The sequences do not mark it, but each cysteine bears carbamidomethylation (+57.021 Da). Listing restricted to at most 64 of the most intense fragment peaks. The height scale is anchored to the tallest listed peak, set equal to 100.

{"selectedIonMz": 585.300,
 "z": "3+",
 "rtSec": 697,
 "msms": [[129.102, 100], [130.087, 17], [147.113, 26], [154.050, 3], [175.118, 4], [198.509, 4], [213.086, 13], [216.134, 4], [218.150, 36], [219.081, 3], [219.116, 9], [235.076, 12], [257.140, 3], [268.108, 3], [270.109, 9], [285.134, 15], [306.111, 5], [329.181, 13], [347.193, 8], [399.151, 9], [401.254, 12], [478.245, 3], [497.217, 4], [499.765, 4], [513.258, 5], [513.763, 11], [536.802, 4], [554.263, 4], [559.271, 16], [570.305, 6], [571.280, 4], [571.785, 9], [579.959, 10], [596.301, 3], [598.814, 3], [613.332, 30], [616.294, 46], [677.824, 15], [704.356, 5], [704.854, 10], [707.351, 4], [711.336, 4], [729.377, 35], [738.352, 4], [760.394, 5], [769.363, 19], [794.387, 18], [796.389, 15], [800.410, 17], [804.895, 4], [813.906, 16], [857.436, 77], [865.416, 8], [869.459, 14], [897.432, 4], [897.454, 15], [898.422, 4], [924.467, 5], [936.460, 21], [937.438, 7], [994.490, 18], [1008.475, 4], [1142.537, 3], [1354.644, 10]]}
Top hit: KGSKPDFHGALGPDEAK
Chance of being right: 0.99
Other candidates: n/a
Modifications: none
Elemental formula: C77H120N22O25
Calculated monoisotopic mass: 1752.8795 Da
Bond coverage: 11 of 16
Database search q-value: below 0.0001
Organism: Sordaria macrospora
Residues the ladder does not order: K1-K4, P5-D6, P13-D14
Identified fragments: 129.102 (y(1)-18) | 130.087 (y(1)-17) | 147.113 (y(1)) | 213.086 (PD internal) | 216.134 (SK internal) | 218.150 (y(2)) | 257.140 (FH-28 internal) | 270.109 (GPD internal) | 285.134 (FH internal) | 329.181 (y(3)-18) | 347.193 (y(3)) | 399.151 (GPDE internal) | 401.254 (b(4)) | 497.217 (PDFH internal) | 513.258 (b(10)^2) | 559.271 (y(5)) | 571.280 (y(11)^2) | 596.301 (b(6)-17) | 613.332 (b(6)) | 616.294 (y(6)) | 704.356 (b(14)^2) | 729.377 (y(7)) | 760.394 (b(7)) | 800.410 (y(8)) | 804.895 (y(16)-17^2) | 857.436 (y(9)) | 869.459 (a(8)) | 897.454 (b(8)) | 936.460 (b(9)-18) | 937.438 (b(9)-17) | 994.490 (y(10)) | 1008.475 (b(10)-17)

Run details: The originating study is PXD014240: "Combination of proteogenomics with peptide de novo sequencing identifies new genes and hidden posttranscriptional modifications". Species sampled: Sordaria macrospora. Recorded for this sample: strain: R19027 (wild type); genotype: wild type; genome: PRJNA391581; material: mycelium; time: 7 days; medium: BMM liquid medium; method: trypsin digestion, pH 8. The digestion used trypsin.